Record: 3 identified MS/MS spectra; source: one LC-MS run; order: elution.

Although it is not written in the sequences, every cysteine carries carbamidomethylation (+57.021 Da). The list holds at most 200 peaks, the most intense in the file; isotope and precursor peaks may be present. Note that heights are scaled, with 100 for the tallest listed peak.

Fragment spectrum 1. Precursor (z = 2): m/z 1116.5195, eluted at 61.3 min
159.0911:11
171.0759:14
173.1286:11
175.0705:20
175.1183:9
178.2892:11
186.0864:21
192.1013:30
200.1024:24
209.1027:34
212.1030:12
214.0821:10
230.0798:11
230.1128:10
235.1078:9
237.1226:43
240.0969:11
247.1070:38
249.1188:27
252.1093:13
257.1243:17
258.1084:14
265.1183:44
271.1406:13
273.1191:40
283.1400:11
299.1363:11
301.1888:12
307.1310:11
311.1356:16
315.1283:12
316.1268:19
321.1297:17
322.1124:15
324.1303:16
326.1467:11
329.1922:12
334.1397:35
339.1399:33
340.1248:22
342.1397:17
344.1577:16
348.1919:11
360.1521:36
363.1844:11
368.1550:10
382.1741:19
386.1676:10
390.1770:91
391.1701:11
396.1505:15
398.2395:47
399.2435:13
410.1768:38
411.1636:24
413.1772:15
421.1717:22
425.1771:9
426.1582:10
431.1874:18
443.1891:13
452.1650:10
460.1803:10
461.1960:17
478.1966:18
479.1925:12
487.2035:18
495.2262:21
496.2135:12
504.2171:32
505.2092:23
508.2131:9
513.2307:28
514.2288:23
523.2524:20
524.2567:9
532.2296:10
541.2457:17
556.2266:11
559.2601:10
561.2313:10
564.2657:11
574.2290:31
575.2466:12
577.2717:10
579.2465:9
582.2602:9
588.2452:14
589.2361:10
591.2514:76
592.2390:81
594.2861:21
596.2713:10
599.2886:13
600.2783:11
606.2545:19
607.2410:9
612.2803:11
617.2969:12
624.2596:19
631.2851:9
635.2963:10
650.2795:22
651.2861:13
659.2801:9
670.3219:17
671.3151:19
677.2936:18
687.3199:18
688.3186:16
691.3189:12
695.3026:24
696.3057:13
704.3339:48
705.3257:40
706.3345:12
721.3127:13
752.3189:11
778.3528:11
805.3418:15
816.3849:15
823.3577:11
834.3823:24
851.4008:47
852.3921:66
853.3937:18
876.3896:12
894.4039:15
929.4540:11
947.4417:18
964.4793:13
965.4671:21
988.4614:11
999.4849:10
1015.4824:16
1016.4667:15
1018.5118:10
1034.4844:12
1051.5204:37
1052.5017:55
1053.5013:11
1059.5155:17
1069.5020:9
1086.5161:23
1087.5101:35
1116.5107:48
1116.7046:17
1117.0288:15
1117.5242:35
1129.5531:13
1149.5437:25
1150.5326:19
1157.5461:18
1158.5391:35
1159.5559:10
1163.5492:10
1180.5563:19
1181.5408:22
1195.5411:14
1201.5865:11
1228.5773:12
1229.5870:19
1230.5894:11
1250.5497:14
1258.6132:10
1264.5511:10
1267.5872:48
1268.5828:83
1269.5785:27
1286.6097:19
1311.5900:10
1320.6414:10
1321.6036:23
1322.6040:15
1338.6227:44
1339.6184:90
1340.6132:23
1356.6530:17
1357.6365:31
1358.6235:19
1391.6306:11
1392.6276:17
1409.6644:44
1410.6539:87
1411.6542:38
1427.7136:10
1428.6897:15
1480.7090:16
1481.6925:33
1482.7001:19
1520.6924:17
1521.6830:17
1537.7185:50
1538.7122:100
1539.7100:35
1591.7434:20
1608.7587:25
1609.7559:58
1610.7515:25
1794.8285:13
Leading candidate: YTSSGQAGAAASESLFISNHAY
Probability: 99%
Explained peaks:
200.1024  int AGA
212.1030  int AAS-H2O
230.1128  int AAS
235.1078  y2-H2O+
237.1226  a2+
247.1070  b2-H2O+
257.1243  int GQA
265.1183  b2+
271.1406  int AGAA
273.1191  int SGQ
321.1297  int SNH-H2O
334.1397  b3-H2O+
339.1399  int SNH
344.1577  int SGQA
348.1919  int SLF
360.1521  int SSGQ
390.1770  y3+
410.1768  int SNHA
421.1717  b4-H2O+
478.1966  b5-H2O+
504.2171  y4+
574.2290  y5-NH3+
591.2514  y5+
606.2545  b6-H2O+
607.2410  b6-NH3+
624.2596  b6+
677.2936  b7-H2O+
695.3026  b7+
696.3057  b7+ isotope
704.3339  y6+
705.3257  y13++
752.3189  b8+
805.3418  b9-H2O+
823.3577  b9+
834.3823  y7-NH3+
851.4008  y7+
876.3896  b10-H2O+
894.4039  b10+
964.4793  y8+
1034.4844  y9-NH3+
1051.5204  y9+
1116.5107  prec++
1163.5492  y10-NH3+
1180.5563  y10+
1250.5497  y11-NH3+
1267.5872  y11+
1321.6036  y12-NH3+
1322.6040  y12-NH3+ isotope
1338.6227  y12+
1391.6306  y13-H2O+
1392.6276  y13-NH3+
1409.6644  y13+
1480.7090  y14+
1520.6924  y15-NH3+
1521.6830  y15-NH3+ isotope
1537.7185  y15+
1591.7434  y16-NH3+
1608.7587  y16+

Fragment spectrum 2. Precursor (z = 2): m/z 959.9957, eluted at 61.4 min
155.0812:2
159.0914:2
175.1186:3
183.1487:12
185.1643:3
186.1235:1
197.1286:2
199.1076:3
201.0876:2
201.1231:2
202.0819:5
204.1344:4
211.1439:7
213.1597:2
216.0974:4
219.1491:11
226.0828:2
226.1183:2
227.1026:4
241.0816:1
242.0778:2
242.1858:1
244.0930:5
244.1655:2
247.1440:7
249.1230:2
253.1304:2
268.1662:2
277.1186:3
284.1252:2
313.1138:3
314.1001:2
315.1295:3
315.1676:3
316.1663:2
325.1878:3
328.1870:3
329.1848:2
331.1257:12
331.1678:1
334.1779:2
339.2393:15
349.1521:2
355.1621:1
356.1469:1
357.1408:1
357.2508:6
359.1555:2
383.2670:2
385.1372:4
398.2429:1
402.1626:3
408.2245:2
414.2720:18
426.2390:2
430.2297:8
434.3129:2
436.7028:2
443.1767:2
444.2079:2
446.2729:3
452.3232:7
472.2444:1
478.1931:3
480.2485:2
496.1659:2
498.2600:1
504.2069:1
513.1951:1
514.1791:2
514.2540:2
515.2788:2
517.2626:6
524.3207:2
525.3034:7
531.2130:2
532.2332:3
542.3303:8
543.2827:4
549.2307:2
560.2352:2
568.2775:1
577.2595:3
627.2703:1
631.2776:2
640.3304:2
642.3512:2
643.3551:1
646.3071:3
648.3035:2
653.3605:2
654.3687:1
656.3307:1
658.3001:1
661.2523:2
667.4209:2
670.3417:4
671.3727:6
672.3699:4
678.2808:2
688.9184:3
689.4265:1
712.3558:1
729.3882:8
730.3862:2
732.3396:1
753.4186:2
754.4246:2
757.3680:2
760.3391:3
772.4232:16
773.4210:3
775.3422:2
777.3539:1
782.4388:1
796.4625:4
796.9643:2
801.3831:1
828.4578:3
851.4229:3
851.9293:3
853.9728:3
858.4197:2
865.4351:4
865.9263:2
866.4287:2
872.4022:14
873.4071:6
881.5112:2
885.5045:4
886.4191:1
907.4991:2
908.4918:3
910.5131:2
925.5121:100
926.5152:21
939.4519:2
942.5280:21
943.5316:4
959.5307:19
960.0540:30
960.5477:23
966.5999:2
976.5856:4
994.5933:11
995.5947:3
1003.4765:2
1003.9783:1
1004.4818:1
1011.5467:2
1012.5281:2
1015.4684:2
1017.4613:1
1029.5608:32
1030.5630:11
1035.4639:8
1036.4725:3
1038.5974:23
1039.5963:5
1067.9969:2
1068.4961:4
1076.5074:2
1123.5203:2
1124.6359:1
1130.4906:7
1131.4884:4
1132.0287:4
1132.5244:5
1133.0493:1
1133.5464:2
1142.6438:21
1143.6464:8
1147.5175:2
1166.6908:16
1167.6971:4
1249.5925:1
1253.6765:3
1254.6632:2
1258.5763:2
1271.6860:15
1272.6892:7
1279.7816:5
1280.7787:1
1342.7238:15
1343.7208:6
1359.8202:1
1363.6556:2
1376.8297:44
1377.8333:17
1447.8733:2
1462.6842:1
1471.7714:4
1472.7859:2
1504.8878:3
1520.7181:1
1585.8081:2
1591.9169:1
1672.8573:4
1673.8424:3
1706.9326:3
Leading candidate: VFSNEAELSGITEQGPLK
Probability: 99%
Explained peaks:
155.0812  int GP
183.1487  int PL-CO
201.0876  int EA
201.1231  int LS
202.0819  int SN
211.1439  int PL
216.0974  int NE-CO
219.1491  a2+
226.0828  int NE-H2O
242.1858  y2-H2O+
244.0930  int NE
247.1440  b2+
268.1662  int GPL
313.1138  int SNE-H2O
315.1295  int NEA
316.1663  b3-H2O+
331.1257  int SNE
334.1779  b3+
339.2393  y3-H2O+
349.1521  int FSN
357.2508  y3+
359.1555  int TEQ
402.1626  int SNEA
414.2720  y4+
478.1931  int FSNE
515.2788  y10++
525.3034  y5-NH3+
542.3303  y5+
560.2352  b5-NH3+
577.2595  b5+
631.2776  b6-NH3+
648.3035  b6+
653.3605  y6-H2O+
654.3687  y6-H2O+ isotope
671.3727  y6+
772.4232  y7+
773.4210  y7+ isotope
885.5045  y8+
942.5280  y9+
943.5316  y9+ isotope
1011.5467  y10-H2O+
1012.5281  y10-NH3+
1017.4613  b10-NH3+
1029.5608  y10+
1030.5630  y10+ isotope
1124.6359  y11-H2O+
1142.6438  y11+
1143.6464  y11+ isotope
1253.6765  y12-H2O+
1254.6632  y12-NH3+
1271.6860  y12+
1272.6892  y12+ isotope
1342.7238  y13+
1343.7208  y13+ isotope
1471.7714  y14+
1472.7859  y14+ isotope
1585.8081  y15+
Probably co-isolated: VLDSGAPIKIPVGPETLGR/2 at m/z 960.05, with y1+ 175.1186, b2+ 213.1597, b3+ 328.1870, y4+ 446.2729, b5+ 472.2444, b7+ 640.3304, y6+ 672.3699, y7+ 729.3882, b8+ 753.4186, y8+ 828.4578, b9+ 881.5112, y9+ 925.5121, b10+ 994.5933, y10+ 1038.5974, y11+ 1166.6908, y12+ 1279.7816, y13+ 1376.8297, y14+ 1447.8733, y15+ 1504.8878, y16+ 1591.9169

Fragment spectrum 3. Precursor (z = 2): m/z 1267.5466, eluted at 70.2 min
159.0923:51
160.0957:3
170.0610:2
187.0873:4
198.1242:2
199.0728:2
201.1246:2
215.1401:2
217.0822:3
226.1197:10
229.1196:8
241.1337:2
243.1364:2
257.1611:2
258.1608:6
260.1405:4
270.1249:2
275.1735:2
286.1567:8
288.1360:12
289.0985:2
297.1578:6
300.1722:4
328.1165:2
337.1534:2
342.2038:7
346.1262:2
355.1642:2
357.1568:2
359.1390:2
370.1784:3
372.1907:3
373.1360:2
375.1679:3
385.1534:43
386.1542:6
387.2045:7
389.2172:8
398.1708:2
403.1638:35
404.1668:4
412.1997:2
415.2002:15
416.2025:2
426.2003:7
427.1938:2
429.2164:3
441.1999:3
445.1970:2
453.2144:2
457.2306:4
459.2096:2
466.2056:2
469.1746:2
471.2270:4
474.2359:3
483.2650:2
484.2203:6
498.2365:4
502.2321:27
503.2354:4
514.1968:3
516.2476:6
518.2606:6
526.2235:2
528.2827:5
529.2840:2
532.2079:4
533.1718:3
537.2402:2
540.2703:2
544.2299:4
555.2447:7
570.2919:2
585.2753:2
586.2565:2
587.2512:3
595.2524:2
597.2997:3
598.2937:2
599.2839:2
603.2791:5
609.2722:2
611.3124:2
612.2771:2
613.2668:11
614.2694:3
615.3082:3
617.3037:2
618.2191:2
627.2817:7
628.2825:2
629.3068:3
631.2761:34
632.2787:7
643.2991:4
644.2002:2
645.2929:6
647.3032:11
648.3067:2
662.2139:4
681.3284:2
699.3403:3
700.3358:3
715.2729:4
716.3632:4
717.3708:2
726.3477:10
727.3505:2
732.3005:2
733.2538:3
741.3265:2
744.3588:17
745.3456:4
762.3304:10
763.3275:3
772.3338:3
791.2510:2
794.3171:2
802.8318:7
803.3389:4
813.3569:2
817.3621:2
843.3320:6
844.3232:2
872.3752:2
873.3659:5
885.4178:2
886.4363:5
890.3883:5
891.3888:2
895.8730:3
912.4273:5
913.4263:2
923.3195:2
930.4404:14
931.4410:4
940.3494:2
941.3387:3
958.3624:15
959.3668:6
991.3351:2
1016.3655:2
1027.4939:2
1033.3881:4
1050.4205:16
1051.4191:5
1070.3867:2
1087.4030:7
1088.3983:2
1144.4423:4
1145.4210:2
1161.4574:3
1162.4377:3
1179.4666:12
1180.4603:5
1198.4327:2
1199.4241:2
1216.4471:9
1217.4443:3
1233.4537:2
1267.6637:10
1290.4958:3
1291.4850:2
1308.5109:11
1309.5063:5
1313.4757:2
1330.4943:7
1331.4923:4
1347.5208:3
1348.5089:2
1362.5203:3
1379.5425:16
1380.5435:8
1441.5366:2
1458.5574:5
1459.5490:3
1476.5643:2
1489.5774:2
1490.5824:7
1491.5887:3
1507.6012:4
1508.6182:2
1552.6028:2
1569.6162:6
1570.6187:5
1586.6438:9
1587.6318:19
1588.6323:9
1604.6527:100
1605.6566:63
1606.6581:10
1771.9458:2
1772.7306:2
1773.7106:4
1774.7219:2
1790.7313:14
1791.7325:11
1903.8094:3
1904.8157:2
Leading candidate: DTWVELWPQAEECQDEENQK
Probability: 99%
Explained peaks:
159.0923  immonium W
160.0957  immonium W isotope
198.1242  int PQ-CO
199.0728  b2-H2O+
201.1246  int VE-CO
215.1401  int EL-CO
217.0822  b2+
226.1197  int PQ
229.1196  int VE
243.1364  int EL
257.1611  y2-H2O+
258.1608  int WV-CO
260.1405  int TW-CO
270.1249  int TW-H2O
275.1735  y2+
286.1567  int WV
288.1360  int TW
289.0985  int CQ
297.1578  int PQA
300.1722  int LW
342.2038  int VEL
372.1907  y3-NH3+
373.1360  int QDE
375.1679  a3+
385.1534  b3-H2O+
386.1542  b3-H2O+ isotope
387.2045  int TWV
389.2172  y3+
403.1638  b3+
404.1668  b3+ isotope
412.1997  int WPQ
415.2002  int WVE
416.2025  int WVE isotope
426.2003  int PQAE
429.2164  int ELW
474.2359  a4+
484.2203  b4-H2O+
502.2321  b4+
503.2354  b4+ isotope
516.2476  int TWVE
518.2606  y4+
528.2827  int WVEL
529.2840  int WVEL isotope
533.1718  int ECQD
555.2447  int PQAEE
603.2791  a5+
613.2668  b5-H2O+
614.2694  b5-H2O+ isotope
631.2761  b5+
632.2787  b5+ isotope
647.3032  y5+
648.3067  y5+ isotope
715.2729  int PQAEEC
716.3632  a6+
717.3708  a6+ isotope
726.3477  b6-H2O+
727.3505  b6-H2O+ isotope
744.3588  b6+
762.3304  y6+
763.3275  y6+ isotope
794.3171  y13-NH3++
802.8318  y13++
803.3389  y13++ isotope
872.3752  y7-H2O+
873.3659  y7-NH3+
890.3883  y7+
891.3888  y7+ isotope
895.8730  y14++
912.4273  b7-H2O+
913.4263  b7-H2O+ isotope
930.4404  b7+
931.4410  b7+ isotope
1027.4939  b8+
1033.3881  y8-NH3+
1050.4205  y8+
1051.4191  y8+ isotope
1161.4574  y9-H2O+
1162.4377  y9-NH3+
1179.4666  y9+
1180.4603  y9+ isotope
1290.4958  y10-H2O+
1308.5109  y10+
1309.5063  y10+ isotope
1362.5203  y11-NH3+
1379.5425  y11+
1380.5435  y11+ isotope
1489.5774  y12-H2O+
1490.5824  y12-NH3+
1491.5887  y12-NH3+ isotope
1507.6012  y12+
1586.6438  y13-H2O+
1587.6318  y13-NH3+
1588.6323  y13-NH3+ isotope
1604.6527  y13+
1605.6566  y13+ isotope
1606.6581  y13+ 2nd isotope
1772.7306  y14-H2O+
1773.7106  y14-NH3+
1774.7219  y14-NH3+ isotope
1790.7313  y14+
1791.7325  y14+ isotope
1903.8094  y15+
1904.8157  y15+ isotope

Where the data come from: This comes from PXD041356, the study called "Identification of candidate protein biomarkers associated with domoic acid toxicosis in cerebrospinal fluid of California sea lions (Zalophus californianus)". The sample was taken from Zalophus californianus. Proteomics of cerebrospinal fluid from stranded California sea lions to find candidate biomarkers of domoic acid toxicosis. Animals were grouped as acute toxicosis (n=8), chronic toxicosis (n=19) or no toxicosis (n=13), with 40 post-mortem CSF samples analysed label-free. Sample details: material: cerebrospinal fluid; setting: stranded animals in rehabilitation, collected post-mortem. The digestion used trypsin. Instrument | Orbitrap Fusion Lumos.